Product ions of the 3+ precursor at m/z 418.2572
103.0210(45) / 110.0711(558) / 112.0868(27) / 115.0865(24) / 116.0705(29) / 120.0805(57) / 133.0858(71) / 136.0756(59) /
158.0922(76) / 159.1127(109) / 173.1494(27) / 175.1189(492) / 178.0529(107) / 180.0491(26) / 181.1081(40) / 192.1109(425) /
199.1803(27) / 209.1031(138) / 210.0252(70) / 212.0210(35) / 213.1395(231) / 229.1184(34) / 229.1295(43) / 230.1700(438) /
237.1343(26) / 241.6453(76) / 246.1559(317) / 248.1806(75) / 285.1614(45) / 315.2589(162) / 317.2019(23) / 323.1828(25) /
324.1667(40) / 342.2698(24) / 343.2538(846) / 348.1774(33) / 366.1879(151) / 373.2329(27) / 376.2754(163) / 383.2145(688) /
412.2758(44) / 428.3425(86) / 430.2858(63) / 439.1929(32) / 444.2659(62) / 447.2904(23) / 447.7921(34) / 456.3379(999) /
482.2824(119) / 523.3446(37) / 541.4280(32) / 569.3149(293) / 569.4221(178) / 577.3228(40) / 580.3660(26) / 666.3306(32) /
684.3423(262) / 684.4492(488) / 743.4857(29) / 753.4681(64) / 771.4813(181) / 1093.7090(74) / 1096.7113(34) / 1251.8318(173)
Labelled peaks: Imm-H at 110.0711, Imm-R-NH3 at 112.0868, y1-NH3 at 158.0922, y1 at 175.1189, int(HA-CO) at 181.1081, y3++ at 192.1109, int(HA) at 209.1031, int(ID) at 229.1184, y2-NH3 at 229.1295, whole tag at 230.1700, int(VH) at 237.1343, y4++ at 241.6453, y2 at 246.1559, y5++ at 285.1614, a1 at 315.2589, int(SVH) at 324.1667, b1 at 343.2538, y3-NH3 at 366.1879, y3 at 383.2145, a2 at 428.3425, int(DSVH) at 439.1929, b2 at 456.3379, y4 at 482.2824, a3 at 541.4280, y5 at 569.3149, b3 at 569.4221, y6-H2O at 666.3306, y6 at 684.3423, b4 at 684.4492, a5 at 743.4857, b5-H2O at 753.4681, b5 at 771.4813
Top hit: [TMT6plex]-LLIDSVHAR (0.99)
PTMs: a TMT 6/10/11-plex tag on the N-terminus
Theoretical neutral mass: 1251.7502 Da
Cleavages seen: 8 of 8
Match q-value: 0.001
Protein match: Mediator of RNA polymerase II transcription subunit 14 (MED14, O60244)
Taxon: Homo sapiens
Order not fixed by the main ion series: none

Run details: The analysed material came from Homo sapiens. The digesting enzyme was trypsin. MS/MS acquired on Q Exactive HF-X. Peaks come from MaxQuant's processed lists, in which most multiply charged fragments are given as 1+.